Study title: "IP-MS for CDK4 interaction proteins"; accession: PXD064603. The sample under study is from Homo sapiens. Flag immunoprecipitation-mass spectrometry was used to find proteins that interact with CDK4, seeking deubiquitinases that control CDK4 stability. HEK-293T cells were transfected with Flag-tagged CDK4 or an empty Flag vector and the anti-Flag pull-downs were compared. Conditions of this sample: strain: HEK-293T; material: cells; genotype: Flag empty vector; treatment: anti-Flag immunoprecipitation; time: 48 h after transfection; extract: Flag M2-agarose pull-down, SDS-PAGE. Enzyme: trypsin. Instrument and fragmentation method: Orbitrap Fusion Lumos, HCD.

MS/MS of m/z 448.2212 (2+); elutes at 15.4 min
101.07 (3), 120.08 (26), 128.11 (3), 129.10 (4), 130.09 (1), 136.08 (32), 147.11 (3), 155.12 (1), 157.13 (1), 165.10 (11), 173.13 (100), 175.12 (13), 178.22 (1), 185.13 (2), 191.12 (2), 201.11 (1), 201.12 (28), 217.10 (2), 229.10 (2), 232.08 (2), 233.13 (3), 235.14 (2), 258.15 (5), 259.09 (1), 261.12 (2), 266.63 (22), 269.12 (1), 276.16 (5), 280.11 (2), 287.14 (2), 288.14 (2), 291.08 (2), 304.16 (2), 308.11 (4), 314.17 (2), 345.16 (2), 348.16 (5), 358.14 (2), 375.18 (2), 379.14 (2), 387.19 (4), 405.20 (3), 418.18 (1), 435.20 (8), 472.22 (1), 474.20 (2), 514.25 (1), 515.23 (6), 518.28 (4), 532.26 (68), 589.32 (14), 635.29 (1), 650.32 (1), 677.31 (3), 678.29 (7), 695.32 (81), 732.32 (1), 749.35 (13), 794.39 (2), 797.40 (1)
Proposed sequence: TVYPMER, probability 99%
Mods: none
Calculated monoisotopic mass: 894.4269 Da
Precursor mass error: +1.0 ppm
Bond coverage: 6 of 6
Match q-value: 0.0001
Order not shown by the fragments: none
Matched peaks:
m/z 136.08: Imm-Y
m/z 173.13: a2+
m/z 175.12: y1+
m/z 201.11: int. PM-CO
m/z 201.12: b2+
m/z 229.10: int. PM
m/z 233.13: int. YP-CO
m/z 261.12: int. YP
m/z 266.63: y4++
m/z 287.14: y2-NH3+
m/z 304.16: y2+
m/z 348.16: y5++
m/z 358.14: int. PME
m/z 418.18: y3-NH3+
m/z 435.20: y3+
m/z 514.25: y4-H2O+
m/z 515.23: y4-NH3+
m/z 532.26: y4+
m/z 677.31: y5-H2O+
m/z 678.29: y5-NH3+
m/z 695.32: y5+
m/z 794.39: y6+